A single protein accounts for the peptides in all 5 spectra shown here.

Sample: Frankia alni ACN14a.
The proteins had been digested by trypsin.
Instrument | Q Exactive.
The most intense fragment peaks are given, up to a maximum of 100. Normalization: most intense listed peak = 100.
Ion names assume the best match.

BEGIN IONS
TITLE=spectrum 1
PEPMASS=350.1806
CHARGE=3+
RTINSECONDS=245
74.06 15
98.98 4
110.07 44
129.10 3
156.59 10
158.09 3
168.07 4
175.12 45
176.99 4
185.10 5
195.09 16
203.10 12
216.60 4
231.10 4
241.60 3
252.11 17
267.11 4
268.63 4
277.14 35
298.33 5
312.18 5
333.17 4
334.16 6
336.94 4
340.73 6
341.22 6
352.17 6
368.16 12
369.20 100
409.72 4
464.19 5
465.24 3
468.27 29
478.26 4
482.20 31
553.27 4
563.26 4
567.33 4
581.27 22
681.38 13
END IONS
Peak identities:
74.06  a1
110.07  imm H
156.59  y2(2+)
158.09  y1-17
175.12  y1
185.10  y3(2+)
195.09  internal-GH
203.10  a2
231.10  b2
241.60  b4(2+)
252.11  internal-HN
267.11  internal-EH
312.18  y2
352.17  y3-17
368.16  b3
369.20  y3
409.72  y7(2+)
464.19  b4-18
465.24  y8-18(2+)
468.27  y4
482.20  b4
553.27  a5
563.26  b5-18
567.33  y5
581.27  b5
681.38  y6
Potential peptides:
1. TEHNVVGHR - 99%

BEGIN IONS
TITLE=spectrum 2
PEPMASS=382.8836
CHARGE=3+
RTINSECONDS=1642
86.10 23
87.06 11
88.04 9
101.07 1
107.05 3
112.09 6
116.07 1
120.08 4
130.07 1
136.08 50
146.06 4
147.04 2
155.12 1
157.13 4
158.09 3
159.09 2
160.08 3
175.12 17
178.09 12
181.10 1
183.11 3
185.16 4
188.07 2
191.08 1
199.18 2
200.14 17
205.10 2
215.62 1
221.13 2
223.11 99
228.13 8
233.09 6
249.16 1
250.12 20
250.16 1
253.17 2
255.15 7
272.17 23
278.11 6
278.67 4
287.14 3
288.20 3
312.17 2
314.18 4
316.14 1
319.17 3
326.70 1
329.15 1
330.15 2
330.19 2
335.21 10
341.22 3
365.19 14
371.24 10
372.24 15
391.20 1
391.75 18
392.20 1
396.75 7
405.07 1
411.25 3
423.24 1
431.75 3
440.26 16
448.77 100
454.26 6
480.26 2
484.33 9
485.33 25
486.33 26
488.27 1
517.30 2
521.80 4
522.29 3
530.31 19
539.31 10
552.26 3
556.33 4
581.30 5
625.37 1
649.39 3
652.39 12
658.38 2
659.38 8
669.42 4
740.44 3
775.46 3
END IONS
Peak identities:
86.10  imm L/I
87.06  imm N
101.07  imm Q
112.09  imm R-17
136.08  imm Y
158.09  y1-17
175.12  y1
200.14  internal-NL-28
223.11  a2
228.13  internal-NL
233.09  b2-18
250.12  internal-YN-28
255.15  y2-17
272.17  y2
278.11  internal-YN
278.67  y4(2+)
326.70  y5-17(2+)
335.21  y5(2+)
341.22  internal-NLL
391.20  internal-YNL
391.75  y6(2+)
411.25  y3-17
440.26  y7-17(2+)
448.77  y7(2+)
521.80  y8-17(2+)
530.31  y8(2+)
539.31  y4-17
556.33  y4
652.39  y5-17
669.42  y5
Potential peptides:
1. SYNLLQRPR - 99%

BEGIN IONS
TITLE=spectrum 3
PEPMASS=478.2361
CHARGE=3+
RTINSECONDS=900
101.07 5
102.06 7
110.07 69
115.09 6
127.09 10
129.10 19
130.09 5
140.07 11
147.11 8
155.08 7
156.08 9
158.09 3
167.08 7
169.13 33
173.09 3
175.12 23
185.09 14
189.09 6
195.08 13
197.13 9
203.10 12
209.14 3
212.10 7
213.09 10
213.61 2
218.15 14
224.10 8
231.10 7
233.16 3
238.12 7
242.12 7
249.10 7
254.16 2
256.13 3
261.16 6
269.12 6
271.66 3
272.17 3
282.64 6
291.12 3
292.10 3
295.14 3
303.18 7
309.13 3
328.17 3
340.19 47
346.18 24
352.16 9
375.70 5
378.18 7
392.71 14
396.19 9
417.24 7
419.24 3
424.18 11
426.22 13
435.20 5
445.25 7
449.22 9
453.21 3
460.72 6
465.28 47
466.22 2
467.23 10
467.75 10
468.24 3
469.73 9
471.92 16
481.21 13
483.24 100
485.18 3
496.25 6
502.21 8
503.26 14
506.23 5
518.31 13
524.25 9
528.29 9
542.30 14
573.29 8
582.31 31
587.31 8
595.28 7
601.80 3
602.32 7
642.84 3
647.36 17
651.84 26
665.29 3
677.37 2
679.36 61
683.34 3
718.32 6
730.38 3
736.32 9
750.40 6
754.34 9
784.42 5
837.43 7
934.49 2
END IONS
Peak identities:
102.06  a1
110.07  imm H
127.09  internal-GP-28
155.08  internal-GP
156.08  y1
167.08  internal-PS-18
169.13  internal-PV-28
185.09  internal-PS
197.13  internal-PV
203.10  a2
212.10  internal-GPG
213.09  b2-18
213.61  y4(2+)
231.10  b2
238.12  internal-TGP-18
242.12  y5(2+)
256.13  internal-TGP
269.12  internal-GPGG
328.17  internal-GGGR
340.19  y7(2+)
375.70  y8(2+)
396.19  internal-PGGPS
424.18  b5-18
426.22  y4
466.22  y5-17
467.23  internal-PGGPSA
467.75  y10(2+)
481.21  b6-18
483.24  y5
496.25  y11(2+)
573.29  y13(2+)
582.31  y6
601.80  y14(2+)
665.29  b8-18
679.36  y7
736.32  b9-18
750.40  y8
754.34  b9
837.43  y9
934.49  y10
Potential peptides:
1. ETGPGGPSAPVGGGRH - 99%
Likely also present: GNHEVMIR/2 at m/z 478.24, with y1 175.12, b3 309.13, y3 419.24, y4 518.31, y6 784.42

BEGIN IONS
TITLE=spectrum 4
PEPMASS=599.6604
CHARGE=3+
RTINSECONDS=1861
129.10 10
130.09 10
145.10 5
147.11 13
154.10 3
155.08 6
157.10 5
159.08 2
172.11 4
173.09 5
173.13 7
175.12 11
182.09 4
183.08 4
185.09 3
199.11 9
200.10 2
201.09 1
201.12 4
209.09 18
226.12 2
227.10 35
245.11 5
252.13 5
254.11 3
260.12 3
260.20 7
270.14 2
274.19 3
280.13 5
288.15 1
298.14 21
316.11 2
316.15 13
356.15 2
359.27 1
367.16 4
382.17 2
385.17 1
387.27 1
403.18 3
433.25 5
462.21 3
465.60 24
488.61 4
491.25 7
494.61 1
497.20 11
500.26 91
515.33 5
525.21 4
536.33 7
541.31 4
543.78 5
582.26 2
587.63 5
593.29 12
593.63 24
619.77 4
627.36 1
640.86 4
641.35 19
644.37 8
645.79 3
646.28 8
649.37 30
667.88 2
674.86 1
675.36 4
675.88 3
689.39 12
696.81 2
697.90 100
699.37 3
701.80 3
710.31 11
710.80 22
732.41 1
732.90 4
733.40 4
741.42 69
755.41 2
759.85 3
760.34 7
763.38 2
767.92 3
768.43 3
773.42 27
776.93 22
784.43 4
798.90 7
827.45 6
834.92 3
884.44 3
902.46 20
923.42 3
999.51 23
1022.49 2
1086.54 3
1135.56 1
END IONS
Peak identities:
172.11  y3(2+)
175.12  y1
227.10  b2-18
245.11  b2
252.13  internal-TPA-18
260.12  internal-TAS
270.14  internal-TPA
288.15  a3
298.14  b3-18
316.15  b3
385.17  b4-18
403.18  b4
536.33  y9(2+)
541.31  y5
640.86  y11-17(2+)
649.37  y11(2+)
689.39  y12-17(2+)
697.90  y12(2+)
732.41  y13-18(2+)
732.90  y13-17(2+)
733.40  y13-17(2+) M+1
741.42  y13(2+)
767.92  y14-18(2+)
768.43  y14-17(2+)
776.93  y14(2+)
827.45  y15(2+)
Potential peptides:
1. [+42.0106]-TTASPPEFVKRPTPAR - 99%

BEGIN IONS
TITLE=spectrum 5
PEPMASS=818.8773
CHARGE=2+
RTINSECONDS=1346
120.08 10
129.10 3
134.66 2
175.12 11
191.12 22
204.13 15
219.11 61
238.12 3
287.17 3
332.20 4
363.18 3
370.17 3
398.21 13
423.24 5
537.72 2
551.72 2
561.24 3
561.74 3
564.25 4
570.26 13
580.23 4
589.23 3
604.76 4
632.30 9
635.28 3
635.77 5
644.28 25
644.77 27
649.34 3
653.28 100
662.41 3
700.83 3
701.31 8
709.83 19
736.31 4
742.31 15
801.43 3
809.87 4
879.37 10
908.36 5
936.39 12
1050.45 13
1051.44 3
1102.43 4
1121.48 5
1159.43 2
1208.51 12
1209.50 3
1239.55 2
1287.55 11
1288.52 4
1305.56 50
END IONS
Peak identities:
120.08  imm F
129.10  y1-18
191.12  a2
204.13  y2
219.11  b2
332.20  b3
370.17  internal-PSAN
398.21  y4
561.24  y12(2+)
561.74  y12(2+) M+1
564.25  internal-PSANGH
570.26  y6
604.76  y13(2+)
644.28  y14-18(2+)
644.77  y14-17(2+)
653.28  y14(2+)
700.83  y15-18(2+)
701.31  y15-17(2+)
709.83  y15(2+)
742.31  y8
809.87  precursor-18(2+)
879.37  y9
936.39  y10
1050.45  y11
1121.48  y12
1208.51  y13
1239.55  b13
1287.55  y14-18
1288.52  y14-17
1305.56  y14
Potential peptides:
1. FALPSANGHGDGDGHGK - 99%

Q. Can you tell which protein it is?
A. Cytochrome bc1 complex cytochrome b subunit (qcrB, Q0RFJ4).

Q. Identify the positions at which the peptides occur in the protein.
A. TTASPPEFVKRPTPAR (2-17), TEHNVVGHR (250-258), SYNLLQRPR (367-375), FALPSANGHGDGDGHGK (487-503), ETGPGGPSAPVGGGRH (522-537).

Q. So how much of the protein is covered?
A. Coverage = 67/537 residues = 12%.